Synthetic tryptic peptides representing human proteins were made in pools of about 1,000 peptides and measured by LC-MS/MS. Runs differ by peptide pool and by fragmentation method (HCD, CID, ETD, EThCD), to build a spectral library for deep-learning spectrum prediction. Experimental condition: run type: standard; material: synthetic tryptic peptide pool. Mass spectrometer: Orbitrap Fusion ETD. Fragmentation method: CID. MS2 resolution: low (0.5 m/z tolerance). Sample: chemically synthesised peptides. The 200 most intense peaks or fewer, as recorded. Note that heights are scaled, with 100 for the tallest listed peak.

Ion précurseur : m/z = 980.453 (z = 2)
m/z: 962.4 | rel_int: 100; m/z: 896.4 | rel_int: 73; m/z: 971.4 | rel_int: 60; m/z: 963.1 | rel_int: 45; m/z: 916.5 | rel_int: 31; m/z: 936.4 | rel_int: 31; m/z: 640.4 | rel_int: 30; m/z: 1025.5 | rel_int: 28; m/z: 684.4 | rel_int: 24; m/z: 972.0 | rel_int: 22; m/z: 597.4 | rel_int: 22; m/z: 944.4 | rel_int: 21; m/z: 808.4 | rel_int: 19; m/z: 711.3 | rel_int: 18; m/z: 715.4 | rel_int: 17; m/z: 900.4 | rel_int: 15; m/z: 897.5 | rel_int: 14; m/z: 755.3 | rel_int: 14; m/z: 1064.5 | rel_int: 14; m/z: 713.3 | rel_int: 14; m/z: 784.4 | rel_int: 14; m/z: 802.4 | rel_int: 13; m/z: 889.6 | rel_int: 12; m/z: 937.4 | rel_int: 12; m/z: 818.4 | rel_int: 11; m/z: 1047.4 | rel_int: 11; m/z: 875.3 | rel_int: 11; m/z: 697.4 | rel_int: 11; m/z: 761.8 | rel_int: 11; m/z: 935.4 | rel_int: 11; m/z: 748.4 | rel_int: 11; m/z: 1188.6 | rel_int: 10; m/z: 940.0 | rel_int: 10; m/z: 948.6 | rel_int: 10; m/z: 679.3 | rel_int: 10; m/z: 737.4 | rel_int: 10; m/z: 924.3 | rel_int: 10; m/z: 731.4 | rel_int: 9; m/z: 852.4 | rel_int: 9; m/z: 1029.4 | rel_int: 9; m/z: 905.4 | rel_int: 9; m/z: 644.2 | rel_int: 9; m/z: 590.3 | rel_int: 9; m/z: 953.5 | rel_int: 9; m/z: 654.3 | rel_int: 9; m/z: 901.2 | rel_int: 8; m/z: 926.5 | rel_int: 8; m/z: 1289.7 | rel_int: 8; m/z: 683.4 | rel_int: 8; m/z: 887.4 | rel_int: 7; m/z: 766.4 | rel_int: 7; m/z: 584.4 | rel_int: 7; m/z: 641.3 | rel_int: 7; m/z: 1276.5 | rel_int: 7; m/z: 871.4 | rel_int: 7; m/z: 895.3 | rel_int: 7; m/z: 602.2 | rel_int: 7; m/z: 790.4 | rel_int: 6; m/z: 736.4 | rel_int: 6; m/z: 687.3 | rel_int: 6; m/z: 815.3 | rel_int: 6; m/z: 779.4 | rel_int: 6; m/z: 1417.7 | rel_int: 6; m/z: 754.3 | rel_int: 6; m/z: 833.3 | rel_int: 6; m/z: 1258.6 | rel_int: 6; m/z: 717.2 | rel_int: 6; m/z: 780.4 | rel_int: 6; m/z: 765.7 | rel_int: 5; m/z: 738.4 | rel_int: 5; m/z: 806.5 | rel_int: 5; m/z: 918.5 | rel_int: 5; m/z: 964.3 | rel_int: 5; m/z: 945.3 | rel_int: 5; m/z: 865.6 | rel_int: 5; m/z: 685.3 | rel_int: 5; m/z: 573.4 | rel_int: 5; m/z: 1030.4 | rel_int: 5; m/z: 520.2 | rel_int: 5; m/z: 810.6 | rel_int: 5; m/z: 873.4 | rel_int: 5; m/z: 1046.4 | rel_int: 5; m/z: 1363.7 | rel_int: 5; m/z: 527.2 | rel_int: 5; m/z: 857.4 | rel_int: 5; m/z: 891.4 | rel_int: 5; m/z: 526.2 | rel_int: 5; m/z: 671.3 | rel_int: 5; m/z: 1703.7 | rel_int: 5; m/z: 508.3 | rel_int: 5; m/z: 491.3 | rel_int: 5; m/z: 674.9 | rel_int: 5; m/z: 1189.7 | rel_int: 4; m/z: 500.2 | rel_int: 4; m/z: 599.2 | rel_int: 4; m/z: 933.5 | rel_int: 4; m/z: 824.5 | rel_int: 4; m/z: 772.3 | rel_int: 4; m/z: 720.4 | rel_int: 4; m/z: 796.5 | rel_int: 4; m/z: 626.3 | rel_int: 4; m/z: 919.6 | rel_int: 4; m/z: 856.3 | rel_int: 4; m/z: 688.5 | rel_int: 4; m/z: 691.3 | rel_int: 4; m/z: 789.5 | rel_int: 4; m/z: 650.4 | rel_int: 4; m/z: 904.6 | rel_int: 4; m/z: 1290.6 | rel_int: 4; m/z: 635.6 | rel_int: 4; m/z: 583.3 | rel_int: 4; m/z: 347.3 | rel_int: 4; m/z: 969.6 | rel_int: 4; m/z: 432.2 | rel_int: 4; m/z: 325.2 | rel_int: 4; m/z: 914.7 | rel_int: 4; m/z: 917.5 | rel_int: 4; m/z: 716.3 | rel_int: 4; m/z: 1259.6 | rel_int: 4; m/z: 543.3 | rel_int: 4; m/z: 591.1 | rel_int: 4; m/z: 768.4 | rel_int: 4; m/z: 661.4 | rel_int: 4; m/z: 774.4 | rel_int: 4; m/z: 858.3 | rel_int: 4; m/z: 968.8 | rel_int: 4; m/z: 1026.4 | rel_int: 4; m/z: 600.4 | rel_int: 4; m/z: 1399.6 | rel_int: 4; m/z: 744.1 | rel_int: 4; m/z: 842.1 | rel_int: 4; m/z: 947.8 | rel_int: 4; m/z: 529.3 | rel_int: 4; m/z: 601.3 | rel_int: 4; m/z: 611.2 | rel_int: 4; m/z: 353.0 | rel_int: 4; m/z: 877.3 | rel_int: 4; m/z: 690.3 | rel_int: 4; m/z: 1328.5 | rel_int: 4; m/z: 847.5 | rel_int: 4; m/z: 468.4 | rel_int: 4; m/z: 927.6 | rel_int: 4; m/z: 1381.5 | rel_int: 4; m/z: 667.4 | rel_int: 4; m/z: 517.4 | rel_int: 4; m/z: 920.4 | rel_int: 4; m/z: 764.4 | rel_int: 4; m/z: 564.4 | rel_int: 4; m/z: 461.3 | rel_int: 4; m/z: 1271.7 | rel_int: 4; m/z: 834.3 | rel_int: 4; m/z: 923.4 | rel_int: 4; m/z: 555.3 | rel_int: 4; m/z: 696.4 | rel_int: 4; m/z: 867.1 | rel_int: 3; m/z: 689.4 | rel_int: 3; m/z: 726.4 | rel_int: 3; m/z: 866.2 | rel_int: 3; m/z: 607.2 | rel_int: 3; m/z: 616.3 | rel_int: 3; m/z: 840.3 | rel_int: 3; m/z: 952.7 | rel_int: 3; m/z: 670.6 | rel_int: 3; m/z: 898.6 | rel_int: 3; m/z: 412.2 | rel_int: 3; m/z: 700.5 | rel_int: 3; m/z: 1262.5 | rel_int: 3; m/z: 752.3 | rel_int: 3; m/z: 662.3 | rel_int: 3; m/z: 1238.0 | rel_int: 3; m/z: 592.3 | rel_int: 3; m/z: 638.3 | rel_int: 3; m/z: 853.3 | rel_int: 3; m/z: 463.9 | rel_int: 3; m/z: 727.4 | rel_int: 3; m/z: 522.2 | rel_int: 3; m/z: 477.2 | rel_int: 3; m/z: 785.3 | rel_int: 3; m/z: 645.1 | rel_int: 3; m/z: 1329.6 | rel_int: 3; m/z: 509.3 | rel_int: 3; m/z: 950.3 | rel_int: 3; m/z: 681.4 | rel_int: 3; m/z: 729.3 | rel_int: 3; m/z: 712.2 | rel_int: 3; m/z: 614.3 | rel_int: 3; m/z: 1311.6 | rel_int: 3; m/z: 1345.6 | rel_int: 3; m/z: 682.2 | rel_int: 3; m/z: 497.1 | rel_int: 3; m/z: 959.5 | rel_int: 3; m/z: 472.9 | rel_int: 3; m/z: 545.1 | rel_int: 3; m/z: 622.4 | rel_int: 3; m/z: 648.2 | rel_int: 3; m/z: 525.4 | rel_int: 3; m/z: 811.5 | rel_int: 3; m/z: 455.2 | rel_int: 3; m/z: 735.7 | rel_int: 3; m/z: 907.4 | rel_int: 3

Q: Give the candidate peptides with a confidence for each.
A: QQGTQQTYEPDSPPEVR, probability 0.99

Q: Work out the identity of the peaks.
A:
896.4: y8
971.4: parent-H2O 2+
916.5: y16 2+
1025.5: y9
684.4: y6
597.4: y5
897.5: y8 M+1
755.3: b7-NH3
1064.5: b9
1047.4: b9-NH3
935.4: b8
1188.6: y10
852.4: y15 2+
654.3: b6-NH3
1289.7: y11
1276.5: b11
1417.7: y12
754.3: b7-H2O
1258.6: b11-H2O
685.3: y6 M+1
1046.4: b9-H2O
1363.7: b12
526.2: b5-NH3
671.3: b6
1703.7: y15
1189.7: y10 M+1
500.2: y4
772.3: b7
1290.6: y11 M+1
543.3: b5
1026.4: y9 M+1
1399.6: y12-H2O
667.4: y6-NH3
1345.6: b12-H2O

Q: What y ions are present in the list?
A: y4, y5, y6, y8, y9, y10, y11, y12, y15 and y16.